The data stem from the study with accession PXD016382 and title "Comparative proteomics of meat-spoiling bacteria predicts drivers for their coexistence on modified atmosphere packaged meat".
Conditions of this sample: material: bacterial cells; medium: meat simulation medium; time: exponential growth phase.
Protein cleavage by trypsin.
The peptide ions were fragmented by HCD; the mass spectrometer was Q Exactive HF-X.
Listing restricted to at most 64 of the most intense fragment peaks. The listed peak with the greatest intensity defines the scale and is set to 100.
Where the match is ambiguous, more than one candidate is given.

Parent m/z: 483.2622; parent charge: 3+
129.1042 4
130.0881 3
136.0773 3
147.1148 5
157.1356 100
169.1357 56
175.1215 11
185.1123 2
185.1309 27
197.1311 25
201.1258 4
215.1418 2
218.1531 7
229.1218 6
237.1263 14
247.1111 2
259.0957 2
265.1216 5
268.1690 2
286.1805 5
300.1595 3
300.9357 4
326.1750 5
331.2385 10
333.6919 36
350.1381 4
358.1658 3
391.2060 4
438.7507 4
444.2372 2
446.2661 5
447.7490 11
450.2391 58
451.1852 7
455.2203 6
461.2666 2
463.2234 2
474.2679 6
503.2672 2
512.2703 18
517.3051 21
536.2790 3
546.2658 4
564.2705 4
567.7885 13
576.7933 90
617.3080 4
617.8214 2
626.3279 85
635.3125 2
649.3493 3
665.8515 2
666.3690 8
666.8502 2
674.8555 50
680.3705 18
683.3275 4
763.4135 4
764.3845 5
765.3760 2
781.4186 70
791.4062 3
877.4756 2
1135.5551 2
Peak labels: y1 +R = 175.1215; y5++ = 333.6919; y6++ +D = 391.2060; y7++ +I = 447.7490; y8++ +E = 512.2703; y9++ +E = 576.7933; y10++ +V = 626.3279; y11++ +P = 674.8555; y11+++ = 450.2391; b2 +VP = 197.1311; y3-NH3 = 461.2666; y5-NH3 = 649.3493; y8-H2O++ = 503.2672; y9-NH3 = 1135.5551; y9-H2O++ = 567.7885; y11-H2O++ = 665.8515; b5-H2O = 536.2790; a2 = 169.1357; int VE-CO = 201.1258; int VE = 229.1218; int EE = 259.0957; int PVE = 326.1750; int VEE = 358.1658; int DSTF = 451.1852; int PVEE = 455.2203
Peptide call: VPVEEIDSTFRR, probability 99%
Mods: none
Bonds covered: 8 of 11
Species: Leuconostoc gelidum